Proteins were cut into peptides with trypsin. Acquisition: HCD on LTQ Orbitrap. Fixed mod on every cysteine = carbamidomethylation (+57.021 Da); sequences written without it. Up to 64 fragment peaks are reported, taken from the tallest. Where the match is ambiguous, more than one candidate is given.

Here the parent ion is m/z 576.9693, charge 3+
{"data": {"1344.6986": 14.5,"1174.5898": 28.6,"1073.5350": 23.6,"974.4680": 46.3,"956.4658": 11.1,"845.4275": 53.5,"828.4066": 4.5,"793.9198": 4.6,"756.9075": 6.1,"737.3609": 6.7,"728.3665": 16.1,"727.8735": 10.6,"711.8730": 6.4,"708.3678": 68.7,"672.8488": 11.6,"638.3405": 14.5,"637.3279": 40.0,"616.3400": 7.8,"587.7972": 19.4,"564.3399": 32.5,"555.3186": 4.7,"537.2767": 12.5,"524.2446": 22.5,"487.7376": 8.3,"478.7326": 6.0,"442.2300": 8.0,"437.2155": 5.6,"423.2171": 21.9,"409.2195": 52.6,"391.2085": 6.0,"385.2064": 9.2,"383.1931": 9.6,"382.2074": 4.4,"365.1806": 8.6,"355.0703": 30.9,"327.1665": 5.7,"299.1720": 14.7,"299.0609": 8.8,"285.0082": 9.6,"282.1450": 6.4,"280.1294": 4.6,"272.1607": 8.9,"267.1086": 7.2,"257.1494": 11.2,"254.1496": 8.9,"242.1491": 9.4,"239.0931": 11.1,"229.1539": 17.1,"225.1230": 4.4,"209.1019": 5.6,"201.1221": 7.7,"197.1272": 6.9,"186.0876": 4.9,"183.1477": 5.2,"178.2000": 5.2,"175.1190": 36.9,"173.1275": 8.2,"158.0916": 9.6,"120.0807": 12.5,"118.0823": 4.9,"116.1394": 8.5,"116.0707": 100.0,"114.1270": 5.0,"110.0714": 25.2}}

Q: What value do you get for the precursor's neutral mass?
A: 1727.886 Da = 3 × (m/z − 1.00728).

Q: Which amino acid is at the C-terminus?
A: Arginine, written R.

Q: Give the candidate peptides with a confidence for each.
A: {"[+28.0313]-DLQGLTVEHAIDSFR": "90%"}

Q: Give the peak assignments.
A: 110.0714 -> imm(H) | 116.0707 -> a1 | 120.0807 -> imm(F) | 158.0916 -> y1-NH3 | 173.1275 -> internal TV-CO | 175.1190 -> y1 | 186.0876 -> internal QG | 201.1221 -> internal TV | 209.1019 -> internal HA | 229.1539 -> a2 | 242.1491 -> internal LQ | 254.1496 -> internal GLT-H2O | 257.1494 -> b2 | 267.1086 -> internal EH | 272.1607 -> internal GLT | 299.1720 -> internal LQG | 385.2064 -> b3 | 391.2085 -> y3-H2O | 409.2195 -> y3 | 423.2171 -> y7^2 | 437.2155 -> internal VEHA | 442.2300 -> b4 | 478.7326 -> y8-H2O^2 | 487.7376 -> y8^2 | 524.2446 -> y4 | 537.2767 -> y9^2 | 555.3186 -> b5 | 587.7972 -> y10^2 | 637.3279 -> y5 | 672.8488 -> y12^2 | 708.3678 -> y6 | 727.8735 -> y13-H2O^2 | 728.3665 -> y13-NH3^2 | 828.4066 -> y7-NH3 | 845.4275 -> y7 | 956.4658 -> y8-H2O | 974.4680 -> y8 | 1073.5350 -> y9 | 1174.5898 -> y10 | 1344.6986 -> y12

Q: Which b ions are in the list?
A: b2, b3, b4 and b5.

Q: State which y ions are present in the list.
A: y1, y3, y4, y5, y6, y7, y8, y9, y10 and y12.

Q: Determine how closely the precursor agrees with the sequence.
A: The mass error is +1.1 ppm, as the calculated m/z is 576.9687.